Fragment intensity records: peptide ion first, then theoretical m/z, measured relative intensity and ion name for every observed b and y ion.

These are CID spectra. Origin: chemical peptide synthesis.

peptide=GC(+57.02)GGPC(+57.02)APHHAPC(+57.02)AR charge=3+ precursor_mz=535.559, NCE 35
175.119	1	y1
218.059	71	b2
246.156	1	y2
252.123	2	y4²⁺
275.081	18	b3
287.642	3	y5²⁺
332.102	30	b4
356.171	8	y6²⁺
406.187	4	y3
424.701	8	y7²⁺
429.155	6	b5
447.671	6	b9²⁺
473.227	55	y8²⁺
503.239	33	y4
508.746	51	y9²⁺
516.200	71	b10²⁺
551.719	15	b11²⁺
574.277	15	y5
588.761	23	y10²⁺
589.186	23	b6
637.287	300	y11²⁺
660.223	15	b7
665.798	220	y12²⁺
680.261	1	b13²⁺
694.309	999	y13²⁺
711.336	8	y6
715.779	4	b14²⁺
757.276	3	b8
774.324	2	y14²⁺
848.394	1	y7
894.335	4	b9
945.447	5	y8
1016.484	1	y9
1031.393	1	b10
1102.431	1	b11
1176.515	1	y10
1273.568	1	y11

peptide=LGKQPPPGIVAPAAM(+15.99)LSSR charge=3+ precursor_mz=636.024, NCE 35
262.151	36	y2
299.208	6	b3
305.155	1	y5²⁺
311.190	5	b6²⁺
340.673	6	y6²⁺
349.183	35	y3
359.716	8	b7²⁺
376.192	7	y7²⁺
388.227	7	b8²⁺
424.718	412	y8²⁺
427.266	57	b4
444.769	112	b9²⁺
460.237	231	y9²⁺
462.267	75	y4
494.303	268	b10²⁺
509.771	42	y10²⁺
524.319	17	b5
529.821	999	b11²⁺
566.313	11	y11²⁺
578.348	33	b12²⁺
609.302	63	y5
613.866	80	b13²⁺
621.372	21	b6
643.350	3	y13²⁺
649.385	30	b14²⁺
680.340	63	y6
691.877	25	y14²⁺
718.425	29	b7
722.903	23	b15²⁺
740.403	65	y15²⁺
751.377	42	y7
775.446	24	b8
779.445	56	b16²⁺
804.432	14	y16²⁺
822.961	91	b17²⁺
848.429	991	y8
866.477	16	b18²⁺
888.530	73	b9
896.991	16	y18²⁺
919.467	146	y9
987.599	72	b10
1018.535	51	y10
1058.636	156	b11
1131.619	1	y11
1188.641	2	y12
1226.726	1	b13
1297.763	1	b14
1607.857	1	y16

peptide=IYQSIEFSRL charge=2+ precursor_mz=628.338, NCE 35
277.155	109	b2
288.203	69	y2
326.177	51	y5²⁺
375.235	118	y3
405.213	93	b3
426.235	126	y7²⁺
490.264	129	y8²⁺
492.245	108	b4
522.303	242	y4
562.790	999	b9²⁺
571.796	405	y9²⁺
605.329	273	b5
651.346	409	y5
734.372	64	b6
764.430	103	y6
851.462	213	y7
881.440	53	b7
968.472	41	b8
979.521	185	y8
1124.573	44	b9
1142.584	11	y9